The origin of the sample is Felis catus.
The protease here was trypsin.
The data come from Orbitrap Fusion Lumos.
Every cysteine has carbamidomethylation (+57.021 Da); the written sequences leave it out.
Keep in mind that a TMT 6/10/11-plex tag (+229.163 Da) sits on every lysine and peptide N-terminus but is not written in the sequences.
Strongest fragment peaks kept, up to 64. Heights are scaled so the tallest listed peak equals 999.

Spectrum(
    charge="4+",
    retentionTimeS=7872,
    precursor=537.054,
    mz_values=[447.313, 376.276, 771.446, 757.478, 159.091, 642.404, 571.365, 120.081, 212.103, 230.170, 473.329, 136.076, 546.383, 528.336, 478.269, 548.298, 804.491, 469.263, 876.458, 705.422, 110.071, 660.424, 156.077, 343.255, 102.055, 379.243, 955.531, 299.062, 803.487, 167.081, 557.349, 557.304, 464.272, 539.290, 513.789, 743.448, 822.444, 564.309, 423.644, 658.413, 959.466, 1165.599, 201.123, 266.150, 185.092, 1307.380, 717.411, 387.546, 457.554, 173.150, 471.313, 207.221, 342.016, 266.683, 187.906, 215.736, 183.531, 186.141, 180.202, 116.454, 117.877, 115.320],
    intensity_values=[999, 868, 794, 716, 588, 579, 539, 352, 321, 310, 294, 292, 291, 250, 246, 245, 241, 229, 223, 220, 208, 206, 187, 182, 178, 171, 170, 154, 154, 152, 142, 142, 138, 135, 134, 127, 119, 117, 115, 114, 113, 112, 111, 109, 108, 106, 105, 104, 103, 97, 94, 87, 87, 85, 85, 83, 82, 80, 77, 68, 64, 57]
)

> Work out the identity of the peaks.
102.06,immonium E
159.09,immonium W
212.10,internal PN
230.17,whole tag
343.26,b1
376.28,y1
379.24,y5++
447.31,y2
546.38,y3
571.37,b3
642.40,b4
660.42,y4
743.45,a5
757.48,y5
771.45,b5
955.53,b7-H2O

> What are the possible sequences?
LIDAETTASAWPNVAK
Reliability: secure

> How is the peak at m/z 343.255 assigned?
m/z 343.255 is assigned as b1, that is, the first residue (L), charge 1+.

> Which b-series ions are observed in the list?
b1, b3, b4 and b5.

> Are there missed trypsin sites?
Zero missed sites.